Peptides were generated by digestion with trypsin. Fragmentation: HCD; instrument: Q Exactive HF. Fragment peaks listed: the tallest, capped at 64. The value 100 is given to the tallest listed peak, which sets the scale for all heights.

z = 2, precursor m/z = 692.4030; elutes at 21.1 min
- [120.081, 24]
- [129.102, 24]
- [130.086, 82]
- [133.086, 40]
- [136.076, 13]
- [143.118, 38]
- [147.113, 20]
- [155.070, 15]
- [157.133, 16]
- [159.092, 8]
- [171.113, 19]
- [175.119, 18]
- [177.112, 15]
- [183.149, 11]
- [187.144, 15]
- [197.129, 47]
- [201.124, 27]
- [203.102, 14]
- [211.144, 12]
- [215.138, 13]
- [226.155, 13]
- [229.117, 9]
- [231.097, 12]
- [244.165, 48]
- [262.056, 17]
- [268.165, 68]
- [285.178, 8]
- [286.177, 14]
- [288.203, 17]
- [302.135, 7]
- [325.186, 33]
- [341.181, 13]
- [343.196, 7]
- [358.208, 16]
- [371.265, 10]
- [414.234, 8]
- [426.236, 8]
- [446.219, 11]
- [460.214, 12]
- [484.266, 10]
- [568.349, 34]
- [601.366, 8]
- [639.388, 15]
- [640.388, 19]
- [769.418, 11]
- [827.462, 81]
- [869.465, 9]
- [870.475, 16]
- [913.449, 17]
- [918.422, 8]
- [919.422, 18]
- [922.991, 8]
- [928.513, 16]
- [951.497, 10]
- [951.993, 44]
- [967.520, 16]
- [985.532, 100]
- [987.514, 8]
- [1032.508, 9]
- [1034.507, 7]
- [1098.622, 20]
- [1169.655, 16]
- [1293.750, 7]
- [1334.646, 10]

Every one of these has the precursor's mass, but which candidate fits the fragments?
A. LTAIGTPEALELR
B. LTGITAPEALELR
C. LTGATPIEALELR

A, which is LTAIGTPEALELR. b and y ion matches: 11 for A, 7 for B and 6 for C.

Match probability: 90%
Explained peaks: 175.119 y1, 187.144 a2, 197.129 b2-H2O, 215.138 b2, 268.165 b3-H2O, 286.177 b3, 288.203 y2, 343.196 int(TAIG), 414.234 y7^2, 484.266 y9-H2O^2, 601.366 y5, 827.462 y7, 928.513 y8, 967.520 y9-H2O, 985.532 y9, 1098.622 y10, 1169.655 y11